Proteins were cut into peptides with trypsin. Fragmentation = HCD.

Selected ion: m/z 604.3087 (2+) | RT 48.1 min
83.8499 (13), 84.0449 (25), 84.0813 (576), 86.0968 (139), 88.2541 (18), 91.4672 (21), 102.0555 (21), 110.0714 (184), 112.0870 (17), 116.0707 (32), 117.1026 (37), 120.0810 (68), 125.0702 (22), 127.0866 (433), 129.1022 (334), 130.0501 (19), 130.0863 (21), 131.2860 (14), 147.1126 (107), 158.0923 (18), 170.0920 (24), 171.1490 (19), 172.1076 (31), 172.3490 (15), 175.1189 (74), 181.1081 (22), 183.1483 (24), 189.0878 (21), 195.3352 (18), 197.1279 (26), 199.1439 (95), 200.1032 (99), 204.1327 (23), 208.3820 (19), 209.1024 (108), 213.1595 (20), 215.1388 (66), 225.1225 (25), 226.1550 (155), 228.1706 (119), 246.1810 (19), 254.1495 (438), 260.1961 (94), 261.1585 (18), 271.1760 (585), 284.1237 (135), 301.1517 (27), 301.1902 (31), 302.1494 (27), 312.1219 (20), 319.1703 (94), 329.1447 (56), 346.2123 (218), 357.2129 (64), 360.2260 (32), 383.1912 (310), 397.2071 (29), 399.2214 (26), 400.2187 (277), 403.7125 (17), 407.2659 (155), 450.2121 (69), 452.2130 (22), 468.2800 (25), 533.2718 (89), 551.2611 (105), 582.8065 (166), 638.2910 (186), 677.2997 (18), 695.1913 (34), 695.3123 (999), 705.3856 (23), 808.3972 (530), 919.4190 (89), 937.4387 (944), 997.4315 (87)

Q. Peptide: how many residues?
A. 11 residues.

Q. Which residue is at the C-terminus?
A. Arginine [R].

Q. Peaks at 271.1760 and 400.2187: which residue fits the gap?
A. The distance between the peaks is 129.0427, which fits the residue mass of glutamate (E), 129.0426.

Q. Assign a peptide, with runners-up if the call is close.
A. (carb)-VKEIGSTMSGR
Confidence: high, 99%

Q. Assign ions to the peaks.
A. imm. E-H2O 84.0449 | imm. K-NH3 84.0813 | imm. L/I 86.0968 | imm. E 102.0555 | imm. R-NH3 112.0870 | y1-NH3 158.0923 | y1 175.1189 | ST internal 189.0878 | b2-NH3 254.1495 | b2 271.1760 | y3 319.1703 | b3-NH3 383.1912 | b3 400.2187 | y4 450.2121 | y10++ 533.2718 | y5 551.2611 | y6 638.2910 | y7-H2O 677.2997 | y7 695.3123 | y8 808.3972 | y9 937.4387

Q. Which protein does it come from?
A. Histone deacetylase complex subunit SAP18 (SAP18, O00422), residues 103 to 113.